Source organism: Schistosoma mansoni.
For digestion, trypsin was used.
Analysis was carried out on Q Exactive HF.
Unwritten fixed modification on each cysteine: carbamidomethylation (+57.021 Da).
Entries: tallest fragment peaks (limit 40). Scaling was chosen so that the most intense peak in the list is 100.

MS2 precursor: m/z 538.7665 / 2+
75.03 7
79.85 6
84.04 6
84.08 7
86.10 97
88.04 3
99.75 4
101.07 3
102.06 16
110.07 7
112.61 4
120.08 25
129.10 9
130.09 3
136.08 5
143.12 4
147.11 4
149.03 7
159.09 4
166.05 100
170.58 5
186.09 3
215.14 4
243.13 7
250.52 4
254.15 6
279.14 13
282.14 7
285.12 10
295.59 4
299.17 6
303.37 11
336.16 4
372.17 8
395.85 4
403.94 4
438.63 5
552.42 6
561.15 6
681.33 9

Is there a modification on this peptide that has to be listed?
Yes. To be listed: oxidation on M10.

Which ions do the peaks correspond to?
84.04 E-H2O immonium, 86.10 L/I immonium, 101.07 a1, 102.06 E immonium, 166.05 y1, 186.09 b2, 215.14 y2-CH4SO, 243.13 internal-LE, 279.14 y2, 282.14 b3-NH3, 299.17 b3, 336.16 y3, 372.17 internal-LEE

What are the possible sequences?
QGLEELAGLM[Oxidation]
Posterior probability: 0.98

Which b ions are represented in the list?
b2 and b3.

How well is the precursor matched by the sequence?
We calculate m/z 538.7683, so the error is -3.3 ppm.